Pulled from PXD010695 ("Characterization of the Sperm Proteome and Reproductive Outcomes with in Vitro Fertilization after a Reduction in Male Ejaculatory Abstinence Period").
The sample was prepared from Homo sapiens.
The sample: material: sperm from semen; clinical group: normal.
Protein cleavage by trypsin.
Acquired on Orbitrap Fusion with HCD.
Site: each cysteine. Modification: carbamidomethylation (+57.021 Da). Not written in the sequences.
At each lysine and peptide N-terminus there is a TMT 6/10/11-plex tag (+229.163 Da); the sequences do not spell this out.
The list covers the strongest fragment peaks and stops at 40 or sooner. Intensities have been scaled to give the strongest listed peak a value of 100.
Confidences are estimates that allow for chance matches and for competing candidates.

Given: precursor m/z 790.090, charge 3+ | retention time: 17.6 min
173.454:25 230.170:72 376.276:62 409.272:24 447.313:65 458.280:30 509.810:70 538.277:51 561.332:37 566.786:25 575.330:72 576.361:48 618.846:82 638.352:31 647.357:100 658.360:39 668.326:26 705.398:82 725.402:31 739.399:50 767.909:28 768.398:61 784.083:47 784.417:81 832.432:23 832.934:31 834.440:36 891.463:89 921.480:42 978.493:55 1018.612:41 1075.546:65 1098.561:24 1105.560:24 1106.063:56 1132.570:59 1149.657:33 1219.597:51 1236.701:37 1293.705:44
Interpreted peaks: whole tag 230.170, y1 376.276, b3++ 409.272, y2 447.313, b5++ 509.810, y8++ 538.277, y9++ 566.786, b6++ 575.330, y3 576.361, b7++ 618.846, b8-H2O++ 638.352, b8++ 647.357, y4 705.398, b10++ 739.399, b11++ 767.909, p-H2O+++ 784.083, p-NH3+++ 784.417, b12++ 832.432, b12++ iso1 832.934, y5 834.440, y6 891.463, y7 978.493, b5 1018.612, y8 1075.546, y9 1132.570, b6 1149.657, y10 1219.597, b8 1293.705
Leading candidate: KMVSNMSGPSGEEEAK - firm
Calculated monoisotopic mass: 2367.2383 Da
Matched intensity: 78%
Protein: Protein chibby homolog 2 (CBY2, Q8NA61)
Location: 329-344
Organism: Homo sapiens